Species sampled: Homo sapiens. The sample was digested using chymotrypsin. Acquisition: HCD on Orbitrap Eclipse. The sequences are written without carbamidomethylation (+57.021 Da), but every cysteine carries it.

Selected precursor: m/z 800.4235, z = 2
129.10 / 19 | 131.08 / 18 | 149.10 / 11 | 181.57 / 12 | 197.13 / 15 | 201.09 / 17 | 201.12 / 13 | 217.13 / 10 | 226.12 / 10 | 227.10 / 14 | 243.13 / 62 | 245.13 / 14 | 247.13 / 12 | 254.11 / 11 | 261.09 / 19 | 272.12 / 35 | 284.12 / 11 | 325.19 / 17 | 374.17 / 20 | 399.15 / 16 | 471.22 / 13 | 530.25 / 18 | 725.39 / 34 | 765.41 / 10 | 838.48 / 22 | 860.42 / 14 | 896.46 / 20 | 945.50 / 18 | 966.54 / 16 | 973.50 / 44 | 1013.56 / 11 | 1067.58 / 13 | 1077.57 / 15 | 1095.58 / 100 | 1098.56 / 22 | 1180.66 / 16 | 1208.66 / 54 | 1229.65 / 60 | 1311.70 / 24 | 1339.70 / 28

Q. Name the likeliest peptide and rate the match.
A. EAAVPRTIGAELMEL - 0.99

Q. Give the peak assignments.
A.
| m/z | ion |
|---|---|
| 197.13 | internal VP |
| 201.09 | b2 |
| 217.13 | internal LM-CO |
| 243.13 | y2-H2O |
| 245.13 | internal LM |
| 254.11 | b3-H2O |
| 261.09 | internal ME |
| 272.12 | b3 |
| 374.17 | y3-H2O |
| 725.39 | b7 |
| 838.48 | b8 |
| 966.54 | b10 |
| 1067.58 | a11 |
| 1077.57 | b11-H2O |
| 1095.58 | b11 |
| 1180.66 | a12 |
| 1208.66 | b12 |
| 1229.65 | y11 |
| 1311.70 | y12-NH3 |
| 1339.70 | b13 |

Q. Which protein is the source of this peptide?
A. NCK-interacting protein with SH3 domain (NCKIPSD, Q9NZQ3), residues 305 to 319.

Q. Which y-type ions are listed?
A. y11.

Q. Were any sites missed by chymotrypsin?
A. Missed sites: 1, after L12.

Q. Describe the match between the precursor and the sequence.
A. m/z (calc) = 800.4242; error = -0.8 ppm.